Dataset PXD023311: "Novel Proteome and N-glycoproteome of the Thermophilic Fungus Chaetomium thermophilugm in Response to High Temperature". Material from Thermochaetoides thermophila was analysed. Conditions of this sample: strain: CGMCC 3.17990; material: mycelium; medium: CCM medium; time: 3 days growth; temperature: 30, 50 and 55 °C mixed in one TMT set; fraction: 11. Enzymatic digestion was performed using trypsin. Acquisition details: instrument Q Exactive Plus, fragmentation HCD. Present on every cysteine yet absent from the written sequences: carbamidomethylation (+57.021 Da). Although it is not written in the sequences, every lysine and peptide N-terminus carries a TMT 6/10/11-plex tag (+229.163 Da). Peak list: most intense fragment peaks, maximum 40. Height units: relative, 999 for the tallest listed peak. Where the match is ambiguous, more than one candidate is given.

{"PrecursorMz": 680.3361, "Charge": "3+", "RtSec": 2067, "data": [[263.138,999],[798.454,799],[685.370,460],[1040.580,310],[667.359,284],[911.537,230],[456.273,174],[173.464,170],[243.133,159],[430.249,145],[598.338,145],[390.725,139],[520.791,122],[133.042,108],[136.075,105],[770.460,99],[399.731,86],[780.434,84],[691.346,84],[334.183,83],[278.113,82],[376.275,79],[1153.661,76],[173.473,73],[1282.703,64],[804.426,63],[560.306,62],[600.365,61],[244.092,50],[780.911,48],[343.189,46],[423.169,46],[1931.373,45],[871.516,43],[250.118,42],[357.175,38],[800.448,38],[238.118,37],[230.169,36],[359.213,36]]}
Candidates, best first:
  EAPASIIELENYGCPF 0.99
Modifications: only the fixed ones; Calculated mass: 2037.9920 Da; Precursor mass error: -2.7 ppm; Matched intensity: 74%; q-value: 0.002; Protein's organism: Chaetomium thermophilum; Order taken from the database: P3-A4, N11-G13, P15-F16
Assigned peaks: 263.14 = y2 | 798.45 = b6 | 685.37 = b5 | 1040.58 = b8 | 667.36 = b5-H2O | 911.54 = b7 | 243.13 = int IE | 430.25 = b2 | 598.34 = b4 | 133.04 = immonium C(cam) | 136.08 = immonium Y | 770.46 = a6 | 278.11 = int NY | 1153.66 = b9 | 1282.70 = b10 | 244.09 = int EN | 423.17 = y3 | 250.12 = int NY-CO | 357.18 = int LEN | 230.17 = tag ion | 359.21 = b1